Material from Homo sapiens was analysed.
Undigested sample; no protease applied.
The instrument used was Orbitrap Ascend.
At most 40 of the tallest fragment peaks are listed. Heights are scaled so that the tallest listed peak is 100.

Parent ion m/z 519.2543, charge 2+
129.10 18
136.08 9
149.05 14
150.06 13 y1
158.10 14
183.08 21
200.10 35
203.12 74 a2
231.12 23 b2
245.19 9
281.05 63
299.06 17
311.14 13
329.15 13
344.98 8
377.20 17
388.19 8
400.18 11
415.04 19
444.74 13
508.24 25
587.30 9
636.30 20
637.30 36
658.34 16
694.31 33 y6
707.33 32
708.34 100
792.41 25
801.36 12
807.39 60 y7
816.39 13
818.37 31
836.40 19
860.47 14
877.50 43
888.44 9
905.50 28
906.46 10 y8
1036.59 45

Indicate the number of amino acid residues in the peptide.
9 residues in total.

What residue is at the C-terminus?
M, methionine.

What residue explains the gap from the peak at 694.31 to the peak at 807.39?
It works out to 113.08, which fits leucine or isoleucine (L/I) (residue mass 113.08).

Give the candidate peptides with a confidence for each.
{"MVISEKEAM": 0.99}

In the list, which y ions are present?
y1, y6, y7 and y8.

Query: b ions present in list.
b2.

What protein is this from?
Lysine-specific demethylase 3A (KDM3A, Q9Y4C1), residues 632 to 640.

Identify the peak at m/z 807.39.
Identity of m/z 807.39: y7 - the last 7 residues (ISEKEAM), charge 1+.